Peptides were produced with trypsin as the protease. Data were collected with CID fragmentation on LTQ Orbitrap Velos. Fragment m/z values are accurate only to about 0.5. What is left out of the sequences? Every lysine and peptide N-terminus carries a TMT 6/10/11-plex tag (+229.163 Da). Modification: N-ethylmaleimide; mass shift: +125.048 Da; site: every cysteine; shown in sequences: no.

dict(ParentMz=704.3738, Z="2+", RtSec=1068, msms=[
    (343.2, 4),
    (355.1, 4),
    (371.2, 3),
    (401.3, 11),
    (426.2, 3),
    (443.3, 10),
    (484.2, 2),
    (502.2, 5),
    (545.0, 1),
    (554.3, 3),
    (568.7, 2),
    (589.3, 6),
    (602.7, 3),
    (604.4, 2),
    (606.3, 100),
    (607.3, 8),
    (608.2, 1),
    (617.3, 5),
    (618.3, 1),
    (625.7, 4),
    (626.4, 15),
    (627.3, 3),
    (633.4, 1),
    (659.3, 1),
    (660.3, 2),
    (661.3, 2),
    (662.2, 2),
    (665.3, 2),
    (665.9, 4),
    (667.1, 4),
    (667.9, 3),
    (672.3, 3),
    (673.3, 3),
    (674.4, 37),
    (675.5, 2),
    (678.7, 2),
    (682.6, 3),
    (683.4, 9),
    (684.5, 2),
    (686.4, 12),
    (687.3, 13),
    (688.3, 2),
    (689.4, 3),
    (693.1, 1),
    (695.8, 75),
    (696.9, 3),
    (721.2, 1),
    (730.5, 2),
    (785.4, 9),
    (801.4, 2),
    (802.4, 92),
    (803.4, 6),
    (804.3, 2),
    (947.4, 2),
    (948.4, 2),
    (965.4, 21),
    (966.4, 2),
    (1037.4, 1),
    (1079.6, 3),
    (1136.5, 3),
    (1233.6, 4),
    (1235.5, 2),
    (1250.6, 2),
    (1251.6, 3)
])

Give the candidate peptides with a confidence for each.
GRPFDYNGPR
Est. probability: 99%
Other contenders: none

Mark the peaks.
y5 = 606.3, y8 = 965.4, b4 = 687.3, b5 = 802.4, b7 = 1079.6, b8 = 1136.5, b9 = 1233.6, y5-NH3 = 589.3, b5-NH3 = 785.4, b2 or y4 = 443.3, precursor-H2O++ = 695.8, y5 isotope = 607.3, b4 isotope = 688.3, b5 isotope = 803.4, y8 isotope = 966.4

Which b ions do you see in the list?
b4, b5, b7, b8 and b9.

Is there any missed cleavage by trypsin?
There are none.